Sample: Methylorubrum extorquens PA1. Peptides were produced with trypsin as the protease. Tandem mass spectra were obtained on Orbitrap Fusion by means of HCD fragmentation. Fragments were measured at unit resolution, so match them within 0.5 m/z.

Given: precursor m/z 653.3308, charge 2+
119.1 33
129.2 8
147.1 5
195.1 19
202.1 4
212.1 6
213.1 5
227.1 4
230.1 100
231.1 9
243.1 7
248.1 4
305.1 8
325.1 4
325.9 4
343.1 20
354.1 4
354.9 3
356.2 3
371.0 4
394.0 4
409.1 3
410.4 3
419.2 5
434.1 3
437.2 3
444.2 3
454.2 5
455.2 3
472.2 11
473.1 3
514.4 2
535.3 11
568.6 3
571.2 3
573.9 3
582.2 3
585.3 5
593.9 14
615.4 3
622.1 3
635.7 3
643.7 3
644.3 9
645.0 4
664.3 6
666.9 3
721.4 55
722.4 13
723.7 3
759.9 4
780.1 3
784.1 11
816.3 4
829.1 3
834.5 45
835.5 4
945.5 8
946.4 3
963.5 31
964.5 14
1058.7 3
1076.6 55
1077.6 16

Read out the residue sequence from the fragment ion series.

The precursor, m/z 653.3308 with charge state 2+, has neutral mass 1304.647 Da.

y fragments, read from the C-terminus, starting with one water and one proton (19.018):
y1 147.1: +128.1 = K/Q
y3 305.1: +158.0 = tentatively A + S, or G + T, order unknown
y4 434.1: +129.0 = E
y5 535.3: +101.2 = T
y6 664.3: +129.0 = E
y7 721.4: +57.1 = G
y8 834.5: +113.1 = L/I
y9 963.5: +129.0 = E
y10 1076.6: +113.1 = L/I
Between the last y ion and the whole peptide (MH+): 229.1 = tentatively D + N, or K/Q + T, order unknown

The b series goes from the N-terminus, and its starting value is a proton (1.007):
b2 230.1: +229.1 = tentatively D + N, or K/Q + T, order unknown
b3 343.1: +113.0 = L/I
b4 472.2: +129.1 = E
b5 585.3: +113.1 = L/I

From these steps alone: {229.1}LELGETE{158.0}(K/Q). Leu and Ile weigh the same, so both are written L.

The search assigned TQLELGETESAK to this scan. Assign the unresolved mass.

229.1 = TQ (calculated 229.106)
158.0 = SA (calculated 158.069)
Its calculated mass is 1304.646 Da, and the precursor gives 1304.647.

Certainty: 99%
Identified fragments:
  129.2 y1-H2O
  147.1 y1
  202.1 a2
  212.1 b2-H2O
  230.1 b2
  305.1 y3
  325.1 b3-H2O
  343.1 b3
  434.1 y4
  454.2 b4-H2O
  472.2 b4
  473.1 b4 iso1
  535.3 y5
  585.3 b5
  593.9 y11-H2O^2
  644.3 parent-H2O^2
  664.3 y6
  721.4 y7
  722.4 y7 iso1
  834.5 y8
  835.5 y8 iso1
  945.5 y9-H2O
  963.5 y9
  964.5 y9 iso1
  1076.6 y10
  1077.6 y10 iso1